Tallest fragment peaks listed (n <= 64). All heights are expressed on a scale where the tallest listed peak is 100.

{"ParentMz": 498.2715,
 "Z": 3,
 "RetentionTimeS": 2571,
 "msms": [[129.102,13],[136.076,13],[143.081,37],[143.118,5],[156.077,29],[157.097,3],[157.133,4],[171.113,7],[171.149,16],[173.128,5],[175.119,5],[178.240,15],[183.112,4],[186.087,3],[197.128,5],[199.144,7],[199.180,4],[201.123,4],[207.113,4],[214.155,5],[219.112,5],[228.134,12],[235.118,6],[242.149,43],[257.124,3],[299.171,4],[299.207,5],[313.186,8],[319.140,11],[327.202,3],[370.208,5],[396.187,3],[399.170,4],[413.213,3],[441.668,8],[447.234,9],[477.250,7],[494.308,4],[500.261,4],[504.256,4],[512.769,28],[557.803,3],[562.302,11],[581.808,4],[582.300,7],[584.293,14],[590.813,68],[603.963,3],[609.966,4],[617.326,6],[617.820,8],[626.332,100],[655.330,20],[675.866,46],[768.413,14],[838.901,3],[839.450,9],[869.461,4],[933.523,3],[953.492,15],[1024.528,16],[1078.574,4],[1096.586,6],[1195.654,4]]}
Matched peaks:
156.08 → y1 +H
319.14 → y2 +Y
447.23 → y3 +K
584.29 → y4 +H
655.33 → y5 +A
768.41 → y6 +L
839.45 → y7 +A
953.49 → y8 +N
477.25 → y8++
1024.53 → y9 +A
512.77 → y9++
562.30 → y10++ +V
590.81 → y11++ +G
626.33 → y12++ +A
675.87 → y13++ +V
143.08 → b1 +[Carbamyl]-V
242.15 → b2 +V
313.19 → b3 +A
370.21 → b4 +G
504.26 → y9-NH3++
582.30 → y11-NH3++
617.82 → y12-NH3++
214.16 → a2
129.10 → internal-GV-CO
143.12 → internal-VA-CO
157.10 → internal-GV
171.11 → internal-VA
186.09 → internal-AN
228.13 → internal-VAG
257.12 → internal-ANA
299.17 → internal-NAL
327.20 → internal-VAGV
500.26 → internal-AHKY
136.08 → imm Y
Putative IDs:
1. [Carbamyl]-VVAGVANALAHKYH - 80%

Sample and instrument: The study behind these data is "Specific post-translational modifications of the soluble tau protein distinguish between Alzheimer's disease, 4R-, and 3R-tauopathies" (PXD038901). The analysed material came from Homo sapiens. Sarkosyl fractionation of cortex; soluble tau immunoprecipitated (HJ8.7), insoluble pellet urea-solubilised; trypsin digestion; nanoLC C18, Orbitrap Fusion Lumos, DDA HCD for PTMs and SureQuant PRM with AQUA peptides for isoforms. Recorded for this sample: material: post mortem brain cortex. The digesting enzyme was trypsin. Mass spectrometer Orbitrap Fusion Lumos, fragmentation HCD.